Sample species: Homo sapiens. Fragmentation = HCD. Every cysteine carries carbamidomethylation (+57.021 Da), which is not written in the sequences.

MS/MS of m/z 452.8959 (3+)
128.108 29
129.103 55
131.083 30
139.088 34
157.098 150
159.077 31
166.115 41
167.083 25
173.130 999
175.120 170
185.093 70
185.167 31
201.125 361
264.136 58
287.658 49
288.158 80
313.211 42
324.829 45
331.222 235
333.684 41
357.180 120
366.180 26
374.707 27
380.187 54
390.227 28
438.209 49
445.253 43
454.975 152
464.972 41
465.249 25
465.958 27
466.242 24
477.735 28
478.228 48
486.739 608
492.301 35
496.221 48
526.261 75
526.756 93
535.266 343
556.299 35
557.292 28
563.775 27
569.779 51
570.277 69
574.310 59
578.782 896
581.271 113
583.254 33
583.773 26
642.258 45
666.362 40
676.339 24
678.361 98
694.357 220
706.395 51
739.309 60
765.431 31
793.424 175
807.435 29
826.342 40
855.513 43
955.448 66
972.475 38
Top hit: SLSPPWDQDRR, 99%
Elemental formula: C58H89N19O19
Monoisotopic mass: 1355.6582 Da
Mass error: +5.6 ppm
Protein's organism: Homo sapiens
Observed mass: 1355.666 Da
Order not fixed by the main ion series: S1-L2, W6-D7, Q8-D9
Ions assigned: y1 = 175.120, y2 = 331.222, y2^2 = 166.115, y4 = 574.310, y4^2 = 287.658, y6^2 = 438.209, y7 = 972.475, y7^2 = 486.739, y8^2 = 535.266, y8^3 = 357.180, y9^2 = 578.782, b2 = 201.125, b3 = 288.158, y2-H2O = 313.211, y4-H2O = 556.299, y7-NH3 = 955.448, y7-H2O^2 = 477.735, y7-NH3^2 = 478.228, y8-H2O^2 = 526.261, y8-NH3^2 = 526.756, y9-H2O^2 = 569.779, a2 = 173.130, int(SP-CO) = 157.098, int(SP-H2O) = 167.083, int(SP) = 185.093, int(PPWD) = 496.221, int(PWDQD) = 642.258, int(PPWDQD) = 739.309, y9-H2O^2 isotope = 570.277